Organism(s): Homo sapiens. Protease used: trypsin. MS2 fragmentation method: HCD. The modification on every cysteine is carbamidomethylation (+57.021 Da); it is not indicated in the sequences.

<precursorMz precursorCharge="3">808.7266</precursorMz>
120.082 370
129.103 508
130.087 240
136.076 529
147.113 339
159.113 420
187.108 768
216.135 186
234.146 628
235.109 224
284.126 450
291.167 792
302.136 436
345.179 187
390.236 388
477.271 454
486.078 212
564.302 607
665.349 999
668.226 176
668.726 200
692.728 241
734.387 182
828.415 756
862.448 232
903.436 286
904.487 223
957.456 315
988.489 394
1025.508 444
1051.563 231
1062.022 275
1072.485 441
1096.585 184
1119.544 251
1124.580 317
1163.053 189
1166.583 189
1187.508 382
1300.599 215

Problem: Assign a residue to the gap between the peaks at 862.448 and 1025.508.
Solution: Observed difference: 163.060. Matching residue: tyrosine (Y). Residue mass: 163.063.

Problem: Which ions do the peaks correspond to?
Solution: 665.349 (y7); 291.167 (y3); 187.108 (b2); 828.415 (y8); 234.146 (y2); 564.302 (y6); 136.076 (immonium Y); 129.103 (y1-H2O); 477.271 (y5); 284.126 (b3-H2O); 1025.508 (b9); 1072.485 (y10); 302.136 (b3); 159.113 (a2); 988.489 (y18²⁺); 390.236 (y4); 1187.508 (y11); 120.082 (immonium F); 147.113 (y1); 1124.580 (b10); 957.456 (y9); 903.436 (y16²⁺); 1062.022 (y19²⁺); 1119.544 (y20²⁺); 130.087 (y1-NH3); 862.448 (b8); 1300.599 (y12); 1163.053 (y21²⁺); 216.135 (y2-H2O); 1096.585 (a10)

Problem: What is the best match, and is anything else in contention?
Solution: VSDFGLSRYVLDDEYTSSVGSK
Est. probability: 99%